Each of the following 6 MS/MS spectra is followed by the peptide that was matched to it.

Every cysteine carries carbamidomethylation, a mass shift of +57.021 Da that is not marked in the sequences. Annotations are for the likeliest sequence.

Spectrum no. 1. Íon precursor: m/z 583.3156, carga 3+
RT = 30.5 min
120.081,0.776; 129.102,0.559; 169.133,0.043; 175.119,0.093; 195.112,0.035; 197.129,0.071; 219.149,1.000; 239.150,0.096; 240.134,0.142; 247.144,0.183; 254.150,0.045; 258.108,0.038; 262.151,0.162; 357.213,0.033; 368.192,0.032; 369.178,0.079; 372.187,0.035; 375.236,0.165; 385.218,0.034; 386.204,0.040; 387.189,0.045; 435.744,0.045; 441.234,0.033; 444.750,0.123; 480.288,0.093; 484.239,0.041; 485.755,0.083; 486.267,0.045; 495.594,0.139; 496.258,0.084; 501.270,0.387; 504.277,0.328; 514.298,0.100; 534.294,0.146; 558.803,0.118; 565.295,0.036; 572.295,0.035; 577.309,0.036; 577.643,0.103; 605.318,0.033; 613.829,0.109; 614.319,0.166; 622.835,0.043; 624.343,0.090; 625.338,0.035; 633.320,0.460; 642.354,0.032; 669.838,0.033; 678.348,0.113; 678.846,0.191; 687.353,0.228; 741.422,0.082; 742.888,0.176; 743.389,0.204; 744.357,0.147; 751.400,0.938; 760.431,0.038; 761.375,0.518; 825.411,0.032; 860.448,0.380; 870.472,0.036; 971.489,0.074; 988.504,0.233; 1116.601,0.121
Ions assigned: 175.119 is y1 +R | 262.151 is y2 +S | 633.320 is y5 +EEI | 761.375 is y6 +Q | 860.448 is y7 +V | 988.504 is y8 +Q | 1116.601 is y9 +K | 558.803 is y9^2+ | 751.400 is y12^2+ +KEQ | 501.270 is y12^3+ | 534.294 is y13^3+ +V | 247.144 is b2 +FV | 375.236 is b3 +K | 504.277 is b4 +E | 760.431 is b6 +QK | 444.750 is b7^2+ +Q | 622.835 is b10^2+ +VQE | 687.353 is b11^2+ +E | 744.357 is y6-17 | 372.187 is y6-18^2+ | 971.489 is y8-17 | 485.755 is y8-18^2+ | 742.888 is y12-17^2+ | 486.267 is b4-18 | 870.472 is b7-18 | 435.744 is b7-18^2+ | 613.829 is b10-18^2+ | 678.348 is b11-18^2+ | 678.846 is b11-17^2+ | 219.149 is a2 | 577.309 is precursor-18^3+ | 577.643 is precursor-17^3+ | 258.108 is int EQ | 357.213 is int VKE | 368.192 is int KEQ-18 | 385.218 is int QKQ | 386.204 is int KEQ | 514.298 is int KEQK | 120.081 is imm(F) | 743.389 is y12-17^2+ isotope
Potential peptides:
  FVKEQKQVQEEISR | 0.99
Modified residues: none | Calculated mass: 1746.9264 Da | Cleavages seen: 13 of 13 | Taxon: Homo sapiens

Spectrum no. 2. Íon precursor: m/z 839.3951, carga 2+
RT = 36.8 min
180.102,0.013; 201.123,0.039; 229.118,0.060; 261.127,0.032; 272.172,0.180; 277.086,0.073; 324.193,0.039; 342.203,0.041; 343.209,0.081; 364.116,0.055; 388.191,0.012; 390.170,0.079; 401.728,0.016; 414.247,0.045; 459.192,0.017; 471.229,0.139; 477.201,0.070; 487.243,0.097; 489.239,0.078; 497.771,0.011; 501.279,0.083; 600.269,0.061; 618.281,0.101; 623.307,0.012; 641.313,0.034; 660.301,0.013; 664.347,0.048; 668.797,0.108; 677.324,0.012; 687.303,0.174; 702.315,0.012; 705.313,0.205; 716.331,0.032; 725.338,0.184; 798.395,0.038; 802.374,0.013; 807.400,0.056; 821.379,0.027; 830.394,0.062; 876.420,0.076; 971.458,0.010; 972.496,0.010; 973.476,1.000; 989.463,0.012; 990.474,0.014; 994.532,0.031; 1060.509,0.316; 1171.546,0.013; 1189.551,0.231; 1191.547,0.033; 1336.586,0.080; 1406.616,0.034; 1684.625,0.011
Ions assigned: 272.172 is y2 +PR | 343.209 is y3 +A | 414.247 is y4 +A | 501.279 is y5 +S | 664.347 is y6 +Y | 876.420 is y8 +PD | 973.476 is y9 +P | 487.243 is y9^2+ | 1060.509 is y10 +S | 1189.551 is y11 +E | 1336.586 is y12 +M(ox) | 668.797 is y12^2+ | 725.338 is y13^2+ +L | 229.118 is b2 +EV | 342.203 is b3 +L | 489.239 is b4 +M(ox) | 618.281 is b5 +E | 705.313 is b6 +S | 802.374 is b7 +P | 1406.616 is b13 | 1171.546 is y11-18 | 716.331 is y13-18^2+ | 324.193 is b3-18 | 471.229 is b4-18 | 600.269 is b5-18 | 641.313 is b6-64 | 687.303 is b6-18 | 201.123 is a2 | 807.400 is precursor-64^2+ | 830.394 is precursor-18^2+ | 261.127 is int LM(ox) | 277.086 is int M(ox)E | 364.116 is int M(ox)ES | 390.170 is int LM(ox)E | 477.201 is int LM(ox)ES
Potential peptides:
  EVLM(ox)ESPPDYSAAPR | 0.99
Modified residues: oxidation on M4 | Calculated mass: 1676.7716 Da | Cleavages seen: 11 of 14 | Taxon: Homo sapiens

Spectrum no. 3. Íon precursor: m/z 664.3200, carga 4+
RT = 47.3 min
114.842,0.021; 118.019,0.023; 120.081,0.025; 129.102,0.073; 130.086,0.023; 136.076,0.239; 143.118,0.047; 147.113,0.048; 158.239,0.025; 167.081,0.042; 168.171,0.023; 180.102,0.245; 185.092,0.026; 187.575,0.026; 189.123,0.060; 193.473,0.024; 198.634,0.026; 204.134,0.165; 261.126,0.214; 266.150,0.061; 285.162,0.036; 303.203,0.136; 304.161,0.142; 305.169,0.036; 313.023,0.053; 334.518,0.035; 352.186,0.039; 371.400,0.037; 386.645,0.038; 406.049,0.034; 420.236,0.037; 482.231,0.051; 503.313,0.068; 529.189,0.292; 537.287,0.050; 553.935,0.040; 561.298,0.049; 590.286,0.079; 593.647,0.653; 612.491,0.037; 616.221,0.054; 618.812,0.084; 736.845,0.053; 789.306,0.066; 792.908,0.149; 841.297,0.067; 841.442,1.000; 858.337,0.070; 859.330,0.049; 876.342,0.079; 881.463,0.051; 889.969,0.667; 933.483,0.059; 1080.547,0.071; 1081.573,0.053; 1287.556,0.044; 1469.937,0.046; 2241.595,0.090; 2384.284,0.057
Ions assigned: 147.113 is y1 +K | 204.134 is y2 +G | 303.203 is y3 +V | 503.313 is y5 +SL | 792.908 is y15^2+ | 841.442 is y16^2+ +P | 561.298 is y16^3+ | 889.969 is y17^2+ +P | 593.647 is y17^3+ | 933.483 is y18^2+ +S | 261.126 is b2 +IM(ox) | 789.306 is b7 | 876.342 is b8 +S | 129.102 is y1-18 | 130.086 is y1-17 | 1081.573 is y11-18 | 881.463 is y17-17^2+ | 858.337 is b8-18 | 167.081 is int SP-18 | 185.092 is int SP | 266.150 is int PPA | 529.189 is int PDSND | 616.221 is int PDSNDS
Potential peptides:
  IM(ox)PDSNDSPPAEREPGEVVDSLVGK | 0.90
Modified residues: oxidation on M2 | Calculated mass: 2653.2541 Da | Cleavages seen: 9 of 24 | Taxon: Homo sapiens

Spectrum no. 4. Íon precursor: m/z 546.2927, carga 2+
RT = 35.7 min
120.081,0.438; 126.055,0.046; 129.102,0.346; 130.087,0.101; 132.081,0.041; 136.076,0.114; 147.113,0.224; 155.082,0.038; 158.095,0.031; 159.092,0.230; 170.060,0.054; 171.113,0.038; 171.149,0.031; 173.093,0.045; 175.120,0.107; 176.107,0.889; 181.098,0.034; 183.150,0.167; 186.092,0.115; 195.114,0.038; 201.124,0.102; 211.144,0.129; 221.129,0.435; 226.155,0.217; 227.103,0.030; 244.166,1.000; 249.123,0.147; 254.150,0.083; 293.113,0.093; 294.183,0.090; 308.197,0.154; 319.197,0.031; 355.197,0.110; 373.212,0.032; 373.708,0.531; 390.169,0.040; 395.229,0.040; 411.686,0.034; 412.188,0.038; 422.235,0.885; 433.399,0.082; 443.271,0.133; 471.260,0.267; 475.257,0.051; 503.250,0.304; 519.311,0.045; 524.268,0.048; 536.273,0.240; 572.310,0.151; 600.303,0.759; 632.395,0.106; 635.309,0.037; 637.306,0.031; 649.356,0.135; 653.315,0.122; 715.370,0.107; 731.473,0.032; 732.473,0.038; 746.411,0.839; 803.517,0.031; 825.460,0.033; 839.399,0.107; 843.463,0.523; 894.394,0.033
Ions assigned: 147.113 is y1 +K | 244.166 is y2 +P | 373.212 is y3 +Q(deam) | 536.273 is y4 +Y | 649.356 is y5 +I | 746.411 is y6 +P | 373.708 is y6^2+ | 843.463 is y7 +P | 422.235 is y7^2+ | 249.123 is b2 +FT | 129.102 is y1-18 | 130.087 is y1-17 | 226.155 is y2-18 | 355.197 is y3-18 | 221.129 is a2 | 183.150 is int PI-28 | 195.114 is int PP | 211.144 is int PI | 227.103 is int Q(deam)P | 293.113 is int YQ(deam) | 308.197 is int PPI | 390.169 is int YQ(deam)P | 471.260 is int PPIY | 503.250 is int PIYQ(deam) | 600.303 is int PPIYQ(deam) | 120.081 is imm(F) | 136.076 is imm(Y)
Potential peptides:
  FTPPIYQ(deam)PK | 0.99
Modified residues: deamidation on Q7 | Calculated mass: 1090.5699 Da | Cleavages seen: 7 of 8 | Taxon: Homo sapiens

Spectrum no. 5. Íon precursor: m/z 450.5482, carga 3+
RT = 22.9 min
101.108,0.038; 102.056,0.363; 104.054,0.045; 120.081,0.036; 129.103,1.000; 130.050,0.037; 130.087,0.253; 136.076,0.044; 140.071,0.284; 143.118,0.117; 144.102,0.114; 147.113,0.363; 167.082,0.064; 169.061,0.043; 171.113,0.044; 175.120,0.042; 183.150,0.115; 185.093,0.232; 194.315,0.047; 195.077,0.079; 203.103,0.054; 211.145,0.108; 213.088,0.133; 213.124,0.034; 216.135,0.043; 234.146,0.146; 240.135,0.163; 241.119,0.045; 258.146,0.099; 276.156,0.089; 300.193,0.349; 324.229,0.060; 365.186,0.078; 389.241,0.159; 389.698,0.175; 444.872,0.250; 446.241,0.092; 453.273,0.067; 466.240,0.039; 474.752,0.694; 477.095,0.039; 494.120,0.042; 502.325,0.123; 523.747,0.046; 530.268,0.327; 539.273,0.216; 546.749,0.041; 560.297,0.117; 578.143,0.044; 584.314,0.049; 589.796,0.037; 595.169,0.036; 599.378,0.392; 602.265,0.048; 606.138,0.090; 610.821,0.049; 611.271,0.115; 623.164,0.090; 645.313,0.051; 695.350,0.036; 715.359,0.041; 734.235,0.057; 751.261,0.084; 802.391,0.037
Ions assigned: 147.113 is y1 +K | 234.146 is y2 +S | 365.186 is y3 +M | 389.698 is y6^2+ +RQE | 446.241 is y7^2+ +L | 474.752 is y8^2+ +G | 539.273 is y9^2+ +E | 589.796 is y10^2+ +T | 602.265 is b10^2+ | 129.103 is y1-18 | 130.087 is y1-17 | 216.135 is y2-18 | 466.240 is y8-17^2+ | 530.268 is y9-18^2+ | 444.872 is precursor-17^3+ | 101.108 is imm(K) | 102.056 is imm(E) | 104.054 is imm(M)
Potential peptides:
  (ac)-ETEGLRQEMSK | 0.90
Modified residues: acetylation on the N-terminus | Calculated mass: 1348.6293 Da | Cleavages seen: 8 of 10 | Taxon: Homo sapiens

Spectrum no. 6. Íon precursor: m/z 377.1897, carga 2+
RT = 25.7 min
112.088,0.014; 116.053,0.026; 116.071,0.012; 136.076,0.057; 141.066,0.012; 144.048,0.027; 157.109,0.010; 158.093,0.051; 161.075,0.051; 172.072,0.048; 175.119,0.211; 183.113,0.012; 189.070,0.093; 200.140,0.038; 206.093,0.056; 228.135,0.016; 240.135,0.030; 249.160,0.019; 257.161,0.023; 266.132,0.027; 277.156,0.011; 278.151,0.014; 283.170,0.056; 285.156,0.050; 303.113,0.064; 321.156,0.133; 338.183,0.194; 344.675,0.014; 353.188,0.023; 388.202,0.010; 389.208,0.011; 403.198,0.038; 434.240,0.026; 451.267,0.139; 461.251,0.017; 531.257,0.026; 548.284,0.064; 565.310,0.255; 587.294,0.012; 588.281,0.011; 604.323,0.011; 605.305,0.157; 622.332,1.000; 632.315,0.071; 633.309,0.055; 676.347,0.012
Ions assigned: 175.119 is y1 +R | 338.183 is y2 +Y | 451.267 is y3 +I | 565.310 is y4 +N | 622.332 is y5 +G | 189.070 is b2 +MG | 303.113 is b3 +N | 157.109 is y1-18 | 158.093 is y1-17 | 321.156 is y2-17 | 434.240 is y3-17 | 548.284 is y4-17 | 605.305 is y5-17 | 161.075 is a2 | 172.072 is int GN | 200.140 is int NI-28 | 228.135 is int NI | 249.160 is int IY-28 | 277.156 is int IY | 285.156 is int GNI | 112.088 is imm(R-17) | 136.076 is imm(Y)
Potential peptides:
  MGNIYR | 0.99
Modified residues: none | Calculated mass: 752.3639 Da | Cleavages seen: 5 of 5 | Taxon: Homo sapiens

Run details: Sample origin: Homo sapiens. Peptides were produced with trypsin as the protease. How were the ions fragmented? By HCD.